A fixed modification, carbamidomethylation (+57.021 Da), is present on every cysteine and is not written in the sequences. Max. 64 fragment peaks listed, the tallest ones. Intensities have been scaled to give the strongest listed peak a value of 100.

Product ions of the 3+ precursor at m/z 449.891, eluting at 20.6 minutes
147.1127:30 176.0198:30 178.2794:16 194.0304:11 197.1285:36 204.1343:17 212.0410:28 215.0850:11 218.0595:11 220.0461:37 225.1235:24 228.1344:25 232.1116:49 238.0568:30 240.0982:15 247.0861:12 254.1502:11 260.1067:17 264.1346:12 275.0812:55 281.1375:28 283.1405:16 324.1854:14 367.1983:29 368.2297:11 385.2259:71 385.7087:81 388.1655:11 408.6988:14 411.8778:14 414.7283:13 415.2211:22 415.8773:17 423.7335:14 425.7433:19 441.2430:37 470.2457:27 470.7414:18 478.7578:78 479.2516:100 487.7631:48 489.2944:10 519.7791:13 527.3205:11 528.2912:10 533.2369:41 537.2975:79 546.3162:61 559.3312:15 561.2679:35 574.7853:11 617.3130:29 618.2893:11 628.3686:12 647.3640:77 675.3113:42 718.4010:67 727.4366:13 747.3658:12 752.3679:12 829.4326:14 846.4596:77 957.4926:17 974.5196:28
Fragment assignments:
- y_1 +K, 147.1127
- y_3 +WR, 489.2944
- y_4 +G, 546.3162
- y_5 +T, 647.3640
- y_5 2+, 324.1854
- y_6 +A, 718.4010
- y_7 +Q, 846.4596
- y_7 2+, 423.7335
- y_8 +Q, 974.5196
- y_8 2+, 487.7631
- y_9 2+ +V, 537.2975
- y_10 2+ +C, 617.3130
- y_10 3+, 411.8778
- b_3 +GGC, 275.0812
- y_7-NH3, 829.4326
- y_7-H2O 2+, 414.7283
- y_7-NH3 2+, 415.2211
- y_8-NH3, 957.4926
- y_8-H2O 2+, 478.7578
- y_8-NH3 2+, 479.2516
- y_9-H2O 2+, 528.2912
- a_3, 247.0861
- internal GC, 218.0595
- internal VQ, 228.1344
- internal CV-CO, 232.1116
- internal CV, 260.1067
- internal CVQ, 388.1655
Top hit: GGCVQQATGWRK [99%]
PTMs: only the fixed ones
Formula: C56H90N20O17S
Calculated mass: 1346.6514 Da
Backbone bonds with an ion: 9 of 11
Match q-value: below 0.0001
From protein: RNA-binding protein 6 (RBM6, P78332)
Measured neutral mass: 1346.651 Da
Order taken from the database: W10-R11

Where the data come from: The study covers Homo sapiens and Mus musculus. Sample conditions: genotype: JMJD5 wild type. The enzyme used for digestion was trypsin. Spectra were acquired by HCD fragmentation; the instrument was Orbitrap Fusion Lumos.